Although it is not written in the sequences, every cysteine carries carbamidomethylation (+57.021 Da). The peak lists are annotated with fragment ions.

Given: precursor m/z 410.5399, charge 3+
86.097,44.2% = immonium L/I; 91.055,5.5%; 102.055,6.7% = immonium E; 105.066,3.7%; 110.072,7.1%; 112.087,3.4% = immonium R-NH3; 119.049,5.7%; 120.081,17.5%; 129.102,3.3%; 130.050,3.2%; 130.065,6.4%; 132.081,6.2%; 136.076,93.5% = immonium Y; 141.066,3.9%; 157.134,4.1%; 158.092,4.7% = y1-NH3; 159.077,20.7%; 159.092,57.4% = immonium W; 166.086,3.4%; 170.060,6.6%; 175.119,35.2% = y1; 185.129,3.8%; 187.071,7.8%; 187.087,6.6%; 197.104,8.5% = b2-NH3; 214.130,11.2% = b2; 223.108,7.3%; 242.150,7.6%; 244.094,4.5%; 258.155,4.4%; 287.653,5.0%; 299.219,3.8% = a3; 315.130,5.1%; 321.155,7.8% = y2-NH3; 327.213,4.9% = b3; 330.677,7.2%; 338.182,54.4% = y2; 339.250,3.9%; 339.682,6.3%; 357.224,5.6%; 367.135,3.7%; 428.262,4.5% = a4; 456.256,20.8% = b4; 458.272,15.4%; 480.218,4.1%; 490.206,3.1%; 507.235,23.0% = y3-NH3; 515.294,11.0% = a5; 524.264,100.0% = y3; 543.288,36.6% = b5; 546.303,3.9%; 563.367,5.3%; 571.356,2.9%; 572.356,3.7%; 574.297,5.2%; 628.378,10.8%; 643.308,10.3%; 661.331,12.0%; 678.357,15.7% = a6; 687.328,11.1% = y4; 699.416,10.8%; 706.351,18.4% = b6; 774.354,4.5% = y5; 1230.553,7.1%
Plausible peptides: {"GRIESYWYR": "high, 99%"}
Modified residues: none | Monoisotopic mass: 1228.5989 Da | Error: -0.8 ppm | Backbone bonds with an ion: 7 of 8 | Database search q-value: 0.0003 | Protein: heme oxygenase (biliverdin-producing) (NEMVEDRAFT_v1g25425, A7SFB7) | Stretches of unproven order: G1-R2

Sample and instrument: Sample species: Nematostella vectensis. Enzyme: trypsin. Analysis was carried out on Q Exactive. Processing: isotope clusters collapsed and converted to charge 1; other peaks left as measured.